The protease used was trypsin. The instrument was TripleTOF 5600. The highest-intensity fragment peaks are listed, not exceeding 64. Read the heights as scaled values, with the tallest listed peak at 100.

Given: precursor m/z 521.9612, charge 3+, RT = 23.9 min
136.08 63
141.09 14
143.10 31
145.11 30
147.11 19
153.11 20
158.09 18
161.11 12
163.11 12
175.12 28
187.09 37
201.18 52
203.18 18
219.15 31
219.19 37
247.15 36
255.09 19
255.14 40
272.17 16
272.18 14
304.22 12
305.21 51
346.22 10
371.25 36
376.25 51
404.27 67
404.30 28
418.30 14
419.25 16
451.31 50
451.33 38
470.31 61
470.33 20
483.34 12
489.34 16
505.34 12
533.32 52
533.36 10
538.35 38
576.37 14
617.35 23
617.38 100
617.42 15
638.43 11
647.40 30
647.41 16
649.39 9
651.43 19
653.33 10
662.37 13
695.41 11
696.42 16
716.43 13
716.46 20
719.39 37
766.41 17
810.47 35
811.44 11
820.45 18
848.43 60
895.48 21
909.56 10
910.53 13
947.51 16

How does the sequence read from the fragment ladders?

Charge 3+ and m/z 521.9612 put the neutral mass of the precursor at 1562.862 Da.

y ions in order from the C-terminus, measured from water plus a proton (19.018):
y1 175.12: +156.10 = R
y2 272.17: +97.05 = P
y4 470.31: +198.14 = a mass that would fit V + V
y5 617.38: +147.07 = F
y6 716.46: +99.08 = V
MH+ - last y ion: 847.41 = residues left unassigned

b ladder, starting at 1.007 for a proton, read from the N-terminus:
b1 404.27: +403.26 = V with the terminal +304.21
b2 533.32: +129.05 = E
b3 662.37: +129.05 = E
b4 719.39: +57.02 = G
b5 848.43: +129.04 = E
b6 947.51: +99.08 = V

Combined: (itraq8)-VEEGEVF<198.14>PR. These steps give only the mass of each gap.

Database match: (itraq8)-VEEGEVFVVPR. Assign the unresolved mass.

VV accounts for the 198.14 gap (calc. 198.137).
Total: 1562.861 Da calculated, 1562.862 Da from the precursor.

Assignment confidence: very strong
Peaks accounted for: 617.38 = y5; 404.27 = b1; 470.31 = y4; 848.43 = b5; 533.32 = b2; 305.21 = intact tag; 255.14 = y2-NH3; 719.39 = b4; 175.12 = y1; 716.46 = y6; 158.09 = y1-NH3; 947.51 = b6; 272.17 = y2; 662.37 = b3; 505.34 = a2